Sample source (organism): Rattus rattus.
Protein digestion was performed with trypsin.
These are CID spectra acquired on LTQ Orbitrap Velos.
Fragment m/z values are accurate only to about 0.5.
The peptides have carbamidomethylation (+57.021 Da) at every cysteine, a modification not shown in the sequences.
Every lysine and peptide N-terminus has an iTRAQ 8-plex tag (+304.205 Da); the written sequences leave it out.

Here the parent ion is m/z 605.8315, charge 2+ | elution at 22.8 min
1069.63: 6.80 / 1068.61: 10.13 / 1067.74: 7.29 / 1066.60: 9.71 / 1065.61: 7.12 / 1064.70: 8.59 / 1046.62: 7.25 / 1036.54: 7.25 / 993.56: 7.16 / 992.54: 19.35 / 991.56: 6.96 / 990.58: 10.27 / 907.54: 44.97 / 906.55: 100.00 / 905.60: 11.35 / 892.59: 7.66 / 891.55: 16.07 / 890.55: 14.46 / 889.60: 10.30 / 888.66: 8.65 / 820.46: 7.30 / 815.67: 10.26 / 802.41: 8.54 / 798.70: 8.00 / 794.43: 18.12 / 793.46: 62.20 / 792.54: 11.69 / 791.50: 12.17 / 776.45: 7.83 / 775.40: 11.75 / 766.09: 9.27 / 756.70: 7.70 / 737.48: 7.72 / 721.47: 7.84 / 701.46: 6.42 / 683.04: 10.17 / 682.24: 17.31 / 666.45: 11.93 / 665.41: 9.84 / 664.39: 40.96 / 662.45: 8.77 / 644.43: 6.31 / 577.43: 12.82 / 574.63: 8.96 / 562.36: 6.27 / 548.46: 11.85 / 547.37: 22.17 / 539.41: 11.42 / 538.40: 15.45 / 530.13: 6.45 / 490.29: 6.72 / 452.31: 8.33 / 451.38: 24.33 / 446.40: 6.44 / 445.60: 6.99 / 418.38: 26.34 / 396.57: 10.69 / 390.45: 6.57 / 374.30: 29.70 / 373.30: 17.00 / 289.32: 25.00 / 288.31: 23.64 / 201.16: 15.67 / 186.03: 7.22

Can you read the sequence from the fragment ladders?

A precursor at m/z 605.8315 with charge 2+ means a neutral mass of 1209.648 Da.

y ladder, read from the C-terminal end, beginning with water plus a proton (19.018):
y? 490.29: +471.27 = an unresolved gap
y? 577.43: +87.14 = S
y? 664.39: +86.96 = S
y? 793.46: +129.07 = E
How far from the last y ion to MH+? 417.20 = L/I with the terminal +304.21

b ions read from the N-terminal end; the starting point is a proton (1.007):
b1 418.38: +417.37 = L/I with the terminal +304.21
b2 547.37: +128.99 = E
b4 721.47: +174.10 = a gap consistent with S + S
b5 820.46: +98.99 = V
b7 1036.54: +216.08 = possibly D + T, or E + S
Spacing between the final b ion and MH+ minus water: 156.11 = R

Putting the steps together: LESSV[216.08]R. This is not a full sequence. Mass does not tell L from I, so L stands for either.

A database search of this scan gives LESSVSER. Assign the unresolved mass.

216.08 = SE (calculated 216.075)
Whole peptide: calculated 1209.651 Da, measured 1209.648.

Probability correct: 99%
Matched peaks: 289.32 y5^2 | 374.30 y3-17 | 390.45 a1 | 418.38 b1 | 490.29 y4 | 547.37 b2 | 577.43 y5 | 664.39 y6 | 665.41 y6 iso1 | 721.47 b4 | 775.40 y7-18 | 793.46 y7 | 794.43 y7 iso1 | 820.46 b5 | 889.60 b6-18 | 1036.54 b7